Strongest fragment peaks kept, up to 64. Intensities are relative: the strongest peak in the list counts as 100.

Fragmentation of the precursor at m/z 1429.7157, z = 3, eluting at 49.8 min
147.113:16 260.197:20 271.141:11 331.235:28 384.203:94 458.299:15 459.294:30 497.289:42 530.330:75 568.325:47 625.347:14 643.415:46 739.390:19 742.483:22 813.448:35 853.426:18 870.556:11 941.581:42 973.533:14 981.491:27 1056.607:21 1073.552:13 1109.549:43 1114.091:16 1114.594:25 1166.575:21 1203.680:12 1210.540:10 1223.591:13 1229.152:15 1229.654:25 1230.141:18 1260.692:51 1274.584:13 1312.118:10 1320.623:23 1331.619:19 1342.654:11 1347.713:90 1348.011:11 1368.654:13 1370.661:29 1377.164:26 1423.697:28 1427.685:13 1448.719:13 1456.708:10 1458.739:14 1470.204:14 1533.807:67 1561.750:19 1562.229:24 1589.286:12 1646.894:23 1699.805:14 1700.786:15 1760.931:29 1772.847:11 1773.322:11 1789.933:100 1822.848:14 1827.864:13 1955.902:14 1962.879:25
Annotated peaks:
  147.113 y1 +K
  260.197 y2 +L
  331.235 y3 +A
  459.294 y4 +Q
  530.330 y5 +A
  643.415 y6 +I
  742.483 y7 +V
  941.581 y9 +AQ
  1056.607 y10 +D
  1203.680 y11 +F
  1260.692 y12 +G
  1533.807 y14 +WS
  1646.894 y15 +L
  1760.931 y16 +N
  384.203 b3 +VFH
  497.289 b4 +L
  568.325 b5 +A
  625.347 b6 +G
  739.390 b7 +N
  853.426 b8 +N
  981.491 b9 +Q
  1109.549 b10 +Q
  1166.575 b11 +G
  1223.591 b12 +G
  1370.661 b13 +F
  1427.685 b14 +G
  1699.805 b17 +GSQ
  1827.864 b18 +Q
  1955.902 b19 +Q
  1773.322 b32++
  1822.848 b33++ +V
  1312.118 b24-H2O++
  1368.654 b25-H2O++
  1700.786 b31-NH3++
  1423.697 precursor-H2O+++
  271.141 internal-AQA
Proposed peptides:
1. VFHLAGNNQQGGFGGSQQQQEQK[Carboxymethyl]NLWSGFDAQVIAQALK, probability 70%

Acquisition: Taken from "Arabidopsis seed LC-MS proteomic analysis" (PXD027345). The sample is from Arabidopsis thaliana. Sample conditions: strain: Columbia-0; material: germinating seeds; genotype: wild type; extract: total protein, chloroform/methanol precipitation, tryptic digest. The digesting enzyme was trypsin. Note that the data were acquired on Q Exactive HF with HCD fragmentation.